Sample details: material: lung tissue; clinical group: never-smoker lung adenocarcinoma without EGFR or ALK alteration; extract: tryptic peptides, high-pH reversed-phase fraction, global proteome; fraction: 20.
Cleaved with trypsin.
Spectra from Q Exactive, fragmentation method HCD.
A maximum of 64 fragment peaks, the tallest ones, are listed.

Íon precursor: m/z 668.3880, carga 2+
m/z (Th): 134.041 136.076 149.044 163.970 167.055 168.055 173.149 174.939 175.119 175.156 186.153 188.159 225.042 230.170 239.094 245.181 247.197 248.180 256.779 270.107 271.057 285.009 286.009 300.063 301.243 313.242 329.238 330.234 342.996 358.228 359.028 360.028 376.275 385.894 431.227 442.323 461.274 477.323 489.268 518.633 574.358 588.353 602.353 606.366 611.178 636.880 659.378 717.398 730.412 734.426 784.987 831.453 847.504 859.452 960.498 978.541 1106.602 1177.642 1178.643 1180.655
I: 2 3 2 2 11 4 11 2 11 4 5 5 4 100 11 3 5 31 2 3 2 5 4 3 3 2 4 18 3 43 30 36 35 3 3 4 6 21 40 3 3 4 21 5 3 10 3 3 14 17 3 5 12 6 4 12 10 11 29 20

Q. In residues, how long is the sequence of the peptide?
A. 7 amino acid residues.

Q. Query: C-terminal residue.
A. The residue is lysine (K).

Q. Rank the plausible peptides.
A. (tmt)-QMIQETK(tmt) [0.99]

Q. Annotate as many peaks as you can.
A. 376.275 y(1) +K(tmt), 477.323 y(2) +T, 606.366 y(3) +E, 734.426 y(4) +Q, 847.504 y(5) +I, 978.541 y(6) +M, 358.228 b(1) +(tmt)-Q, 489.268 b(2) +M, 602.353 b(3) +I, 730.412 b(4) +Q, 859.452 b(5) +E, 960.498 b(6) +T, 588.353 y(3)-18, 717.398 y(4)-17, 330.234 a(1), 461.274 a(2), 574.358 a(3), 831.453 a(5), 659.378 prec-18(2+), 230.170 intact tag